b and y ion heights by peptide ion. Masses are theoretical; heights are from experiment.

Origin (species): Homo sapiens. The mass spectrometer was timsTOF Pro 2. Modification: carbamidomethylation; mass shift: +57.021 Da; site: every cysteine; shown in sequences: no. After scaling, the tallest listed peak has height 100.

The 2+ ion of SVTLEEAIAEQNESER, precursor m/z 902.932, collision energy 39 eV
<peaks>
Masse 288.155 Int. 35 "b3"
Masse 304.162 Int. 8 "y2"
Masse 391.194 Int. 28 "y3"
Masse 401.239 Int. 8 "b4"
Masse 520.236 Int. 46 "y4"
Masse 530.282 Int. 100 "b5"
Masse 634.279 Int. 45 "y5"
Masse 659.325 Int. 23 "b6"
Masse 730.362 Int. 77 "b7"
Masse 762.338 Int. 9 "y6"
Masse 843.446 Int. 19 "b8"
Masse 891.380 Int. 35 "y7"
Masse 914.483 Int. 17 "b9"
Masse 962.417 Int. 48 "y8"
Masse 1043.526 Int. 18 "b10"
Masse 1075.501 Int. 24 "y9"
Masse 1146.539 Int. 10 "y10"
Masse 1275.581 Int. 19 "y11"
Masse 1618.755 Int. 8 "y14"
</peaks>

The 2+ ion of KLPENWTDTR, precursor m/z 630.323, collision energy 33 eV
<peaks>
Masse 276.167 Int. 100 "y2"
Masse 492.241 Int. 43 "y4"
Masse 678.321 Int. 20 "y5"
Masse 792.363 Int. 39 "y6"
Masse 921.406 Int. 20 "y7"
Masse 1018.459 Int. 89 "y8"
</peaks>

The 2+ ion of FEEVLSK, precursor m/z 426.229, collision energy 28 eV
<peaks>
Masse 234.145 Int. 38 "y2"
Masse 277.118 Int. 32 "b2"
Masse 347.229 Int. 74 "y3"
Masse 406.161 Int. 43 "b3"
Masse 446.297 Int. 78 "y4"
Masse 505.229 Int. 25 "b4"
Masse 575.340 Int. 100 "y5"
Masse 704.383 Int. 54 "y6"
</peaks>

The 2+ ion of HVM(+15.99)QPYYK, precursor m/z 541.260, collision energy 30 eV
<peaks>
Masse 237.135 Int. 43 "b2"
Masse 310.176 Int. 100 "y2"
Masse 384.170 Int. 33 "b3"
Masse 512.229 Int. 85 "b4"
Masse 570.292 Int. 13 "y4"
Masse 609.281 Int. 28 "b5"
Masse 698.351 Int. 56 "y5"
Masse 772.345 Int. 23 "b6"
Masse 845.386 Int. 61 "y6"
Masse 935.408 Int. 10 "b7"
Masse 944.455 Int. 10 "y7"
</peaks>

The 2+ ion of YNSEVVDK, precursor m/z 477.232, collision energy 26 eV
<peaks>
Masse 262.140 Int. 19 "y2"
Masse 278.114 Int. 20 "b2"
Masse 361.208 Int. 47 "y3"
Masse 365.146 Int. 16 "b3"
Masse 460.277 Int. 32 "y4"
Masse 494.188 Int. 5 "b4"
Masse 589.319 Int. 39 "y5"
Masse 593.257 Int. 15 "b5"
Masse 676.351 Int. 100 "y6"
Masse 790.394 Int. 55 "y7"
</peaks>

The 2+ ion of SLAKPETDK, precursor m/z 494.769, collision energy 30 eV
<peaks>
Masse 201.123 Int. 5 "b2"
Masse 262.140 Int. 7 "y2"
Masse 272.160 Int. 3 "b3"
Masse 363.187 Int. 14 "y3"
Masse 400.255 Int. 3 "b4"
Masse 492.230 Int. 5 "y4"
Masse 497.308 Int. 3 "b5"
Masse 589.283 Int. 100 "y5"
Masse 626.351 Int. 4 "b6"
Masse 717.378 Int. 20 "y6"
Masse 727.398 Int. 1 "b7"
Masse 788.415 Int. 21 "y7"
Masse 842.425 Int. 3 "b8"
Masse 901.499 Int. 3 "y8"
</peaks>

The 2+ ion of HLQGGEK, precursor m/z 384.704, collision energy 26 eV
<peaks>
Masse 251.150 Int. 62 "b2"
Masse 333.177 Int. 22 "y3"
Masse 379.209 Int. 100 "b3"
Masse 390.198 Int. 74 "y4"
Masse 493.252 Int. 61 "b5"
Masse 518.257 Int. 51 "y5"
Masse 622.294 Int. 35 "b6"
Masse 631.341 Int. 49 "y6"
</peaks>

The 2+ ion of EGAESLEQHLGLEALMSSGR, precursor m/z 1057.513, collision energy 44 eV
<peaks>
Masse 406.204 Int. 69 "y4"
Masse 537.245 Int. 21 "y5"
Masse 650.329 Int. 100 "y6"
Masse 716.310 Int. 67 "b7"
Masse 721.366 Int. 60 "y7"
Masse 981.427 Int. 81 "b9"
Masse 1133.598 Int. 23 "y11"
</peaks>

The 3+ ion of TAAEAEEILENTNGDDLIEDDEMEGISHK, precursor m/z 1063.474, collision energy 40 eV
<peaks>
Masse 244.129 Int. 31 "b3"
Masse 284.172 Int. 66 "y2"
Masse 373.172 Int. 69 "b4"
Masse 444.209 Int. 92 "b5"
Masse 541.309 Int. 77 "y5"
Masse 573.251 Int. 15 "b6"
Masse 645.269 Int. 100 "y11++"
Masse 701.811 Int. 52 "y12++"
Masse 702.294 Int. 75 "b7"
Masse 815.378 Int. 66 "b8"
Masse 901.891 Int. 43 "y16++"
Masse 928.462 Int. 32 "b9"
Masse 1009.436 Int. 77 "y18++"
Masse 1045.462 Int. 15 "y9"
Masse 1057.505 Int. 34 "b10"
Masse 1066.458 Int. 55 "y19++"
Masse 1130.979 Int. 32 "y20++"
Masse 1187.521 Int. 35 "y21++"
Masse 1373.106 Int. 32 "y24++"
</peaks>

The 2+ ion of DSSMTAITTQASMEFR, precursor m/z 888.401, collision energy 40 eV
<peaks>
Masse 322.187 Int. 35 "y2"
Masse 522.186 Int. 33 "b5"
Masse 593.224 Int. 100 "b6"
Masse 669.302 Int. 14 "y5"
Masse 706.308 Int. 81 "b7"
Masse 740.340 Int. 56 "y6"
Masse 868.398 Int. 83 "y7"
Masse 969.446 Int. 15 "y8"
Masse 1070.494 Int. 69 "y9"
Masse 1183.578 Int. 29 "y10"
Masse 1254.615 Int. 47 "y11"
</peaks>